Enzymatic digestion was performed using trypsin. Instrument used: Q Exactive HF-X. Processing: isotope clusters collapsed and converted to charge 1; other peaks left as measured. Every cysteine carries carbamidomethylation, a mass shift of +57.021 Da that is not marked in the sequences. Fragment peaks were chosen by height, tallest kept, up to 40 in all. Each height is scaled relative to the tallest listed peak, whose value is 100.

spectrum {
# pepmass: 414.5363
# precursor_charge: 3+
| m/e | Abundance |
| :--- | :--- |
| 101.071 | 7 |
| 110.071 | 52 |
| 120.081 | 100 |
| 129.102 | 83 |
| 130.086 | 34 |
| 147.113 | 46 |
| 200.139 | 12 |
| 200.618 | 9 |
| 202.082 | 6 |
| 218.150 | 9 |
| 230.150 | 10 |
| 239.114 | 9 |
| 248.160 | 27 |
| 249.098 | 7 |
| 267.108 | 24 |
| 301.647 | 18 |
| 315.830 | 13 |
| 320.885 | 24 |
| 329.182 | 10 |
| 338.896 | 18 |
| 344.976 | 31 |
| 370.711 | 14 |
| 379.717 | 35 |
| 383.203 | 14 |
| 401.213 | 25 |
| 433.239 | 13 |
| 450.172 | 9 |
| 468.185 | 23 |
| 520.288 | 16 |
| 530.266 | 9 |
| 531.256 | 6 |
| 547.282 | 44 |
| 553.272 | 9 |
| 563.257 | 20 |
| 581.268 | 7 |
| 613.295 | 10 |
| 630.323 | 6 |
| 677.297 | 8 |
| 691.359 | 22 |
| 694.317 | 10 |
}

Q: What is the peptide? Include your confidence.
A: KANSFM[Oxidation]NSQAK, confident

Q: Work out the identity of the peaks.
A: y(1)+ (147.113), y(2)+ (218.150), y(4)+ (433.239), y(5)+ (547.282), y(6)+ (694.317), b(2)+ (200.139), b(4)+ (401.213), y(1)-H2O+ (129.102), y(1)-NH3+ (130.086), y(3)-NH3+ (329.182), y(6)-CH4SO+ (630.323), b(4)-H2O+ (383.203), b(5)-H2O+ (530.266), b(5)-NH3+ (531.256), imm Q (101.071), imm F (120.081)

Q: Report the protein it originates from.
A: Matrix Gla protein (mgp.L, Q9W668), residues 40 to 50; it is shared, with other genes numbering 1.

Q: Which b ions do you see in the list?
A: b2 and b4.

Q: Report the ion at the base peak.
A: The ion imm F gives the peak at m/z 120.081; it corresponds to the immonium ion of phenylalanine.

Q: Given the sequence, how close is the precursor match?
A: Error 0.0 ppm vs. calculated m/z 414.5363.